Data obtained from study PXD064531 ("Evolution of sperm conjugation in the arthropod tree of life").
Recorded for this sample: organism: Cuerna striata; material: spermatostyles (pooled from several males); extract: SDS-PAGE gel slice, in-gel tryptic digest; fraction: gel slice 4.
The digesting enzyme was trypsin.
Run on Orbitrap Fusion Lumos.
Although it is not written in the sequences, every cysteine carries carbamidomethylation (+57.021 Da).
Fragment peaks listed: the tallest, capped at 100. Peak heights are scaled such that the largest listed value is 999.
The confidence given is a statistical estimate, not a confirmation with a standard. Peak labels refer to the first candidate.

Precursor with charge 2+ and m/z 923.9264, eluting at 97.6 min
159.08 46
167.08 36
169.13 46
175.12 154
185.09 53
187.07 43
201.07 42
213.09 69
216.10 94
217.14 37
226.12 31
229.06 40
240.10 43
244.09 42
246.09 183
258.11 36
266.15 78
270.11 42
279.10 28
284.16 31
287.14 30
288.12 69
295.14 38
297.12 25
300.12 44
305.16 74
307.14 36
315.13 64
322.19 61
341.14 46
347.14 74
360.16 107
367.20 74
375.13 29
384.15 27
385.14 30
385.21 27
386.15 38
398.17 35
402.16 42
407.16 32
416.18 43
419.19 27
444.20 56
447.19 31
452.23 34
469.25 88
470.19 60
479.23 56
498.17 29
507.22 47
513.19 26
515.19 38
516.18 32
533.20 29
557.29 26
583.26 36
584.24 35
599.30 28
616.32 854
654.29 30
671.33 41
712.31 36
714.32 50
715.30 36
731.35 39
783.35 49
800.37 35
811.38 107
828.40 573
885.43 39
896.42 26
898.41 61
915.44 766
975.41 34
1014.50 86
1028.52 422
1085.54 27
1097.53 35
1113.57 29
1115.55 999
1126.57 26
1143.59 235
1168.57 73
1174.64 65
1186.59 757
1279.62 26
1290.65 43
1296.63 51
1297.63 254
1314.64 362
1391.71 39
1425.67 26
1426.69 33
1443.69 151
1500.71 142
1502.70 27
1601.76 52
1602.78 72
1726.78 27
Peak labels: {"175.12": "y1 +R", "322.19": "y2 +F", "469.25": "y3 +F", "616.32": "y4 +F", "731.35": "y5 +D", "828.40": "y6 +P", "915.44": "y7 +S", "1028.52": "y8 +L", "1115.55": "y9 +S", "1186.59": "y10 +A", "1314.64": "y11 +Q", "1443.69": "y12 +E", "1500.71": "y13 +G", "1601.76": "y14 +T", "246.09": "b2 +MN", "347.14": "b3 +T", "533.20": "b5 +GE", "305.16": "y2-NH3", "452.23": "y3-NH3", "599.30": "y4-NH3", "714.32": "y5-NH3", "811.38": "y6-NH3", "898.41": "y7-NH3", "1097.53": "y9-H2O", "1168.57": "y10-H2O", "1296.63": "y11-H2O", "1297.63": "y11-NH3", "1425.67": "y12-H2O", "229.06": "b2-NH3", "515.19": "b5-H2O", "159.08": "TG internal", "167.08": "SP-H2O internal", "185.09": "SP internal", "187.07": "GE internal", "213.09": "PD internal", "216.10": "NT internal", "240.10": "EQ-H2O internal", "258.11": "EQ internal", "270.11": "TGE-H2O internal", "287.14": "QAS internal", "288.12": "TGE internal", "295.14": "FF internal", "297.12": "GEQ-H2O internal", "300.12": "SPD internal", "315.13": "GEQ internal", "360.16": "PDF internal", "385.21": "SLSP internal", "402.16": "NTGE internal", "416.18": "TGEQ internal", "447.19": "SPDF internal", "507.22": "PDFF internal", "654.29": "PDFFF internal"}
Candidates: {"MNTGEQASLSPDFFFR": 0.99}
Chemical formula: C82H119N21O26S | Backbone bonds with an ion: 14 of 15 | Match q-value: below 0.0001
Looks chimeric with: ATPSVTFPQDELEALTK, charge 2, m/z 923.98; its peaks: b6 557.29, y10 1143.59, y11 1290.65, y12 1391.71